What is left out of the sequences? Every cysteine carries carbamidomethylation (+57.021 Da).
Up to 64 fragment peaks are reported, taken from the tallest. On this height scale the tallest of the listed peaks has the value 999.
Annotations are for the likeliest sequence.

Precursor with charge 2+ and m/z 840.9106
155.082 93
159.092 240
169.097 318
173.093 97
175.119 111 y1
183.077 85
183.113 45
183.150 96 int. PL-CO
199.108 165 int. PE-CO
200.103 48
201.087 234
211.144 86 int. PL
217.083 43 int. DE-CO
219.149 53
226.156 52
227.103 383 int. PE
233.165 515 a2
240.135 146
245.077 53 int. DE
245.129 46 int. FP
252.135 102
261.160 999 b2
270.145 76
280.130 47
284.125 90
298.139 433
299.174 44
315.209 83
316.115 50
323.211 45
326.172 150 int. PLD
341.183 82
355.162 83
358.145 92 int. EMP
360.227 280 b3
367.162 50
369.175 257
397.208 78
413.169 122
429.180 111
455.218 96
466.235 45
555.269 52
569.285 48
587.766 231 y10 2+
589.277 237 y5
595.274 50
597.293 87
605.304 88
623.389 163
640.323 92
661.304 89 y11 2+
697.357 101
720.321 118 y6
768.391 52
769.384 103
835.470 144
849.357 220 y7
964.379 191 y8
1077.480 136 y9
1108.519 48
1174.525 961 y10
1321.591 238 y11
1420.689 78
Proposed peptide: FLVFPLDEMPEMGR
Chance of being right: 99%
Close rivals: nothing close
Mods: none
Theoretical neutral mass: 1679.8051 Da
Mass error: +0.9 ppm
Explained intensity: 55%
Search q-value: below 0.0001
Protein's organism: Ruegeria pomeroyi
Observed mass: 1679.807 Da
Order not shown by the fragments: F1-L2, P10-G13

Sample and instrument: Species listed for the study: Alteromonas macleodii and Ruegeria pomeroyi DSS-3. Experimental condition: strain: DSS-3; material: cells; medium: acetate. The digestion used trypsin. Instrument for these spectra: Orbitrap Fusion.